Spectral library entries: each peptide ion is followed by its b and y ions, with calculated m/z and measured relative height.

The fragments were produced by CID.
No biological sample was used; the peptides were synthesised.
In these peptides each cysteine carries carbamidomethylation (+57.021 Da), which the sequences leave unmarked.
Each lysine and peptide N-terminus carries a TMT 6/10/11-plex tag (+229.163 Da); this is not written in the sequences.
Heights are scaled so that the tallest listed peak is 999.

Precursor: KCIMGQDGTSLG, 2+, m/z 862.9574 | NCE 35
587.428, int 50 <b1>
588.835, int 110 <b6^2>
646.349, int 999 <b7^2>
674.859, int 160 <b8^2>
725.383, int 390 <b9^2>
734.332, int 10 <y8>
747.459, int 80 <b2>
768.899, int 539 <b10^2>
825.441, int 200 <b11^2>
991.583, int 130 <b4>
1048.605, int 30 <b5>
1176.663, int 60 <b6>
1291.690, int 30 <b7>
1348.712, int 20 <b8>
1449.759, int 10 <b9>

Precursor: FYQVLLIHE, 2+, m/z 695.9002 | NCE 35
285.119, int 420 <y2>
377.239, int 20 <b1>
398.203, int 130 <y3>
511.287, int 70 <y4>
622.374, int 500 <b8^2>
624.372, int 50 <y5>
668.361, int 100 <b3>
723.440, int 10 <y6>
767.429, int 230 <b4>
880.513, int 370 <b5>
993.597, int 679 <b6>
1014.562, int 20 <y8>
1106.681, int 999 <b7>

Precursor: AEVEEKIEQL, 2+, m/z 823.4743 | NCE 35
301.207, int 40 <b1>
430.250, int 160 <b2>
529.318, int 90 <b3>
559.319, int 20 <y7^2>
572.834, int 330 <b6^2>
629.376, int 250 <b7^2>
658.361, int 170 <b4>
693.898, int 999 <b8^2>
757.927, int 529 <b9^2>
787.404, int 140 <b5>
859.545, int 120 <y5>
988.588, int 140 <y6>
1117.630, int 130 <y7>
1144.661, int 30 <b6>
1216.699, int 120 <y8>
1257.745, int 40 <b7>
1345.741, int 70 <y9>
1386.788, int 30 <b8>

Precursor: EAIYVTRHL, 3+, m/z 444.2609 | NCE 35
132.102, int 10 <y1>
263.658, int 80 <y4^2>
269.161, int 50 <y2>
313.193, int 260 <y5^2>
359.213, int 100 <b1>
394.724, int 410 <y6^2>
425.262, int 150 <y3>
430.250, int 410 <b2>
451.266, int 10 <y7^2>
486.785, int 20 <y8^2>
526.310, int 879 <y4>
531.811, int 160 <b7^2>
543.334, int 999 <b3>
600.340, int 819 <b8^2>
625.378, int 519 <y5>
706.397, int 529 <b4>
788.441, int 140 <y6>
805.466, int 40 <b5>

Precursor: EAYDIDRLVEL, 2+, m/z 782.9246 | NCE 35
359.213, int 111 <b1>
360.213, int 12 <y3>
430.250, int 74 <b2>
546.780, int 234 <b7^2>
568.303, int 12 <y9^2>
593.313, int 99 <b3>
603.322, int 136 <b8^2>
629.398, int 469 <y5>
652.856, int 271 <b9^2>
708.340, int 913 <b4>
717.377, int 999 <b10^2>
744.425, int 111 <y6>
821.424, int 136 <b5>
857.509, int 703 <y7>
936.451, int 493 <b6>
972.536, int 86 <y8>
1135.599, int 86 <y9>
1205.636, int 12 <b8>
1206.636, int 160 <y10>
1304.705, int 25 <b9>

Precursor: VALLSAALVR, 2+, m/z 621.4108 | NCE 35
175.119, int 30 <y1>
274.187, int 30 <y2>
329.239, int 470 <b1>
387.271, int 30 <y3>
400.276, int 400 <b2>
458.309, int 70 <y4>
513.360, int 490 <b3>
529.346, int 110 <y5>
616.378, int 210 <y6>
626.444, int 130 <b4>
713.476, int 130 <b5>
729.462, int 350 <y7>
784.513, int 150 <b6>
842.546, int 400 <y8>
855.550, int 569 <b7>
913.583, int 999 <y9>
968.634, int 400 <b8>
1067.703, int 220 <b9>

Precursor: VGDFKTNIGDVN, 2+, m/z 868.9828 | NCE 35
329.239, int 20 <b1>
501.287, int 190 <b3>
553.834, int 10 <b6^2>
610.856, int 90 <b7^2>
667.398, int 100 <b8^2>
695.908, int 30 <b9^2>
704.867, int 30 <y11^2>
753.422, int 999 <b10^2>
802.956, int 190 <b11^2>
1005.613, int 50 <b5>
1220.704, int 40 <b7>
1236.679, int 100 <y9>
1408.727, int 20 <y11>

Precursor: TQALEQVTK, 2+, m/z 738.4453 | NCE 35
331.218, int 340 <b1>
376.276, int 549 <y1>
459.276, int 450 <b2>
477.323, int 999 <y2>
530.314, int 629 <b3>
573.340, int 20 <y8^2>
576.392, int 549 <y3>
643.398, int 769 <b4>
704.450, int 789 <y4>
772.440, int 939 <b5>
833.493, int 759 <y5>
900.499, int 539 <b6>
946.577, int 589 <y6>
999.567, int 749 <b7>
1017.614, int 480 <y7>
1100.615, int 390 <b8>
1145.673, int 300 <y8>

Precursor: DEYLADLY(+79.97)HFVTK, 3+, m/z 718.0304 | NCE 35
288.700, int 10 <y3^2>
345.197, int 100 <b1>
362.234, int 10 <y4^2>
376.276, int 719 <y1>
430.763, int 310 <y5^2>
474.240, int 170 <b2>
477.323, int 789 <y2>
552.278, int 280 <y6^2>
576.392, int 999 <y3>
608.820, int 440 <y7^2>
637.303, int 280 <b3>
666.334, int 230 <y8^2>
701.852, int 539 <y9^2>
723.460, int 300 <y4>
750.387, int 140 <b4>
758.394, int 130 <y10^2>
788.850, int 739 <b10^2>
821.424, int 320 <b5>
838.384, int 549 <b11^2>
839.926, int 210 <y11^2>
860.519, int 220 <y5>
888.908, int 50 <b12^2>
904.447, int 160 <y12^2>
936.451, int 649 <b6>
1049.535, int 240 <b7>
1103.549, int 50 <y6>
1216.633, int 10 <y7>
1292.565, int 340 <b8>
1331.660, int 20 <y8>

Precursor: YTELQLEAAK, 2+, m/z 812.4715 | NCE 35
376.276, int 519 <y1>
393.234, int 330 <b1>
447.313, int 420 <y2>
494.281, int 190 <b2>
518.350, int 869 <y3>
623.324, int 999 <b3>
647.393, int 649 <y4>
736.408, int 639 <b4>
760.477, int 749 <y5>
864.466, int 969 <b5>
888.535, int 460 <y6>
977.551, int 569 <b6>
1001.619, int 679 <y7>
1106.593, int 819 <b7>
1130.662, int 270 <y8>
1177.630, int 440 <b8>
1231.710, int 539 <y9>
1248.667, int 330 <b9>

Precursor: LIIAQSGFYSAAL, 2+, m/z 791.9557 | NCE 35
343.254, int 133 <b1>
361.208, int 67 <y4>
456.338, int 400 <b2>
524.271, int 133 <y5>
569.422, int 666 <b3>
640.460, int 999 <b4>
671.340, int 67 <y6>
728.361, int 200 <y7>
768.518, int 732 <b5>
815.393, int 133 <y8>
855.550, int 133 <b6>
912.572, int 200 <b7>
943.452, int 932 <y9>
1014.489, int 266 <y10>
1059.640, int 599 <b8>
1127.573, int 133 <y11>
1222.703, int 266 <b9>
1240.657, int 67 <y12>
1309.735, int 67 <b10>

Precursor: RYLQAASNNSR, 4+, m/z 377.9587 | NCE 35
175.119, int 154 <y1>
245.622, int 154 <y4^2>
262.151, int 461 <y2>
289.138, int 307 <y5^2>
331.713, int 231 <b3^2>
360.175, int 692 <y7^2>
395.742, int 461 <b4^2>
424.204, int 77 <y8^2>
431.261, int 999 <b5^2>
466.779, int 922 <b6^2>
490.237, int 231 <y4>
510.295, int 307 <b7^2>
567.317, int 154 <b8^2>
577.269, int 384 <y5>

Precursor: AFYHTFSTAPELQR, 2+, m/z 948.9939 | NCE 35
301.207, int 290 <b1>
416.262, int 360 <y3>
448.276, int 519 <b2>
524.775, int 20 <y9^2>
542.277, int 30 <b7^2>
545.304, int 60 <y4>
575.299, int 70 <y10^2>
592.801, int 10 <b8^2>
611.339, int 599 <b3>
628.319, int 70 <b9^2>
642.357, int 579 <y5>
643.828, int 190 <y11^2>
676.845, int 160 <b10^2>
713.394, int 450 <y6>
725.360, int 10 <y12^2>
741.367, int 50 <b11^2>
748.398, int 400 <b4>
797.909, int 130 <b12^2>
798.894, int 100 <y13^2>
814.442, int 320 <y7>
849.446, int 440 <b5>
861.938, int 330 <b13^2>
901.474, int 509 <y8>
996.514, int 200 <b6>
1048.542, int 699 <y9>
1083.546, int 220 <b7>
1149.590, int 999 <y10>
1184.594, int 120 <b8>
1255.631, int 370 <b9>
1286.649, int 899 <y11>
1449.712, int 450 <y12>
1481.726, int 160 <b11>
1594.810, int 40 <b12>
1596.781, int 310 <y13>
1722.869, int 140 <b13>

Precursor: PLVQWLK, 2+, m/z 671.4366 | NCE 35
327.223, int 20 <b1>
376.276, int 569 <y1>
440.307, int 749 <b2>
489.360, int 490 <y2>
539.375, int 999 <b3>
667.434, int 10 <b4>
675.439, int 250 <y3>
803.498, int 869 <y4>
853.513, int 380 <b5>
902.566, int 490 <y5>
966.597, int 350 <b6>
1015.650, int 130 <y6>